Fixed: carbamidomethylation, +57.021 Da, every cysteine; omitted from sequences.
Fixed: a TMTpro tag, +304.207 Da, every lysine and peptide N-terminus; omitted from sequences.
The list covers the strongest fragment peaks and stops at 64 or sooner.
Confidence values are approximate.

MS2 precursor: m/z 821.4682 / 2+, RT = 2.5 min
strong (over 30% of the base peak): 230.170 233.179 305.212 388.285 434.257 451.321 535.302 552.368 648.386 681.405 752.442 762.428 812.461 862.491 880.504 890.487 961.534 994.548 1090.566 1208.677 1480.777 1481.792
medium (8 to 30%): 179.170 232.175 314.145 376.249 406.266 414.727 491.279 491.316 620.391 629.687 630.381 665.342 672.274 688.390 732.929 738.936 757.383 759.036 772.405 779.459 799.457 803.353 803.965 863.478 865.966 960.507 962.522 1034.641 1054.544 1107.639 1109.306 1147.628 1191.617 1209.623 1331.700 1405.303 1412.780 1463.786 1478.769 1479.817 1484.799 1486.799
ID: ETLNQAETK - near certain
Formula: C58[13C]14H122N14[15N]4O24
Explained intensity: 59%
Bonds covered: 8 of 8
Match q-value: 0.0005
From protein: Nucleoprotein TPR (TPR, P12270)
Residues: 1481-1489
Order not shown by the fragments: none
What each peak is:
  305.212 intact tag
  314.145 NQA internal
  406.266 a1
  434.257 b1
  451.321 y1
  535.302 b2
  552.368 y2
  620.391 a3
  630.381 b3-H2O
  648.386 b3
  681.405 y3
  752.442 y4
  762.428 b4
  812.461 p-H2O^2+
  862.491 y5-H2O
  863.478 y5-NH3
  880.504 y5
  890.487 b5
  961.534 b6
  994.548 y6
  1090.566 b7
  1107.639 y7
  1191.617 b8
  1208.677 y8

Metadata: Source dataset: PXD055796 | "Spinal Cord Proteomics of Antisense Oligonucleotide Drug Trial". The sample originates from Homo sapiens. enzyme=trypsin. The instrument in this experiment was Orbitrap Astral; ions were fragmented by HCD.